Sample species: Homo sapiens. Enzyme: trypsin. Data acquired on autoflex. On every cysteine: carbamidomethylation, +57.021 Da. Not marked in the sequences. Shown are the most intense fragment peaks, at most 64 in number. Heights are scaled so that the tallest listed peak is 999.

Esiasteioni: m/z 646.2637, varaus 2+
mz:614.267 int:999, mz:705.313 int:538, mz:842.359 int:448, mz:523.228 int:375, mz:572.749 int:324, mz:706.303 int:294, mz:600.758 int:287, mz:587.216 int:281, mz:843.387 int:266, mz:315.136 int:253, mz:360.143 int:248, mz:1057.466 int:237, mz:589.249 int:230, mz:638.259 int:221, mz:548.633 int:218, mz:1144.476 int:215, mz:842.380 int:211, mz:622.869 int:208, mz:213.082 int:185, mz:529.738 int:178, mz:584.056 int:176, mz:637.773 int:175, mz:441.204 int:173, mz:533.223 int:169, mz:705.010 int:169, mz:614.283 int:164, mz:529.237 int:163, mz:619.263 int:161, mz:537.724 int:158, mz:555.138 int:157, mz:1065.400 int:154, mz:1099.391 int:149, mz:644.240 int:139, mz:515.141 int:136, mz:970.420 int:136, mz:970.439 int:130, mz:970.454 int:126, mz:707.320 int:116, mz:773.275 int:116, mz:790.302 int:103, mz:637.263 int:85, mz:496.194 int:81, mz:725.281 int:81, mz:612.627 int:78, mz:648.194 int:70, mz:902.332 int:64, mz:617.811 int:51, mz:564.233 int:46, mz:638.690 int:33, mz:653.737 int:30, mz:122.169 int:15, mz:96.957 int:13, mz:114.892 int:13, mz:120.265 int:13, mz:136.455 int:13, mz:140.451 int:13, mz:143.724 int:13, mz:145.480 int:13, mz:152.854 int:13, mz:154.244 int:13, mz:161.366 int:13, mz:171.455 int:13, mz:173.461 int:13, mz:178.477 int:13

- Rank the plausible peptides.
  M(ox)SSGAHGEEGSAR [0.99]

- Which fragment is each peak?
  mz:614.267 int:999 parent-CH4SO++, mz:705.313 int:538 y7, mz:842.359 int:448 unassigned, mz:523.228 int:375 unassigned, mz:572.749 int:324 y12++, mz:706.303 int:294 unassigned, mz:600.758 int:287 unassigned, mz:587.216 int:281 b6, mz:843.387 int:266 unassigned, mz:315.136 int:253 unassigned, mz:360.143 int:248 unassigned, mz:1057.466 int:237 y11, mz:589.249 int:230 unassigned, mz:638.259 int:221 unassigned, mz:548.633 int:218 unassigned, mz:1144.476 int:215 y12, mz:842.380 int:211 y8, mz:622.869 int:208 unassigned, mz:213.082 int:185 unassigned, mz:529.738 int:178 y11++ isotope, mz:584.056 int:176 unassigned, mz:637.773 int:175 unassigned, mz:441.204 int:173 unassigned, mz:533.223 int:169 unassigned, mz:705.010 int:169 unassigned, mz:614.283 int:164 unassigned, mz:529.237 int:163 y11++, mz:619.263 int:161 unassigned, mz:537.724 int:158 unassigned, mz:555.138 int:157 unassigned, mz:1065.400 int:154 unassigned, mz:1099.391 int:149 b12-H2O, mz:644.240 int:139 b7, mz:515.141 int:136 unassigned, mz:970.420 int:136 unassigned, mz:970.439 int:130 y10, mz:970.454 int:126 unassigned, mz:707.320 int:116 unassigned, mz:773.275 int:116 b8, mz:790.302 int:103 unassigned, mz:637.263 int:85 parent-H2O++, mz:496.194 int:81 unassigned, mz:725.281 int:81 unassigned, mz:612.627 int:78 unassigned, mz:648.194 int:70 unassigned, mz:902.332 int:64 b9, mz:617.811 int:51 unassigned, mz:564.233 int:46 y12-NH3++, mz:638.690 int:33 unassigned, mz:653.737 int:30 unassigned, mz:122.169 int:15 unassigned, mz:96.957 int:13 unassigned, mz:114.892 int:13 unassigned, mz:120.265 int:13 unassigned, mz:136.455 int:13 unassigned, mz:140.451 int:13 unassigned, mz:143.724 int:13 unassigned, mz:145.480 int:13 unassigned, mz:152.854 int:13 unassigned, mz:154.244 int:13 unassigned, mz:161.366 int:13 unassigned, mz:171.455 int:13 unassigned, mz:173.461 int:13 unassigned, mz:178.477 int:13 unassigned

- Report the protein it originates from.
  Cytochrome c oxidase subunit 6A1, mitochondrial (COX6A1, P12074), residues 24 to 36.

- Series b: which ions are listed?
  b6, b7, b8 and b9.

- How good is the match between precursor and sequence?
  By calculation the m/z is 646.2702, which means an error of -10.1 ppm.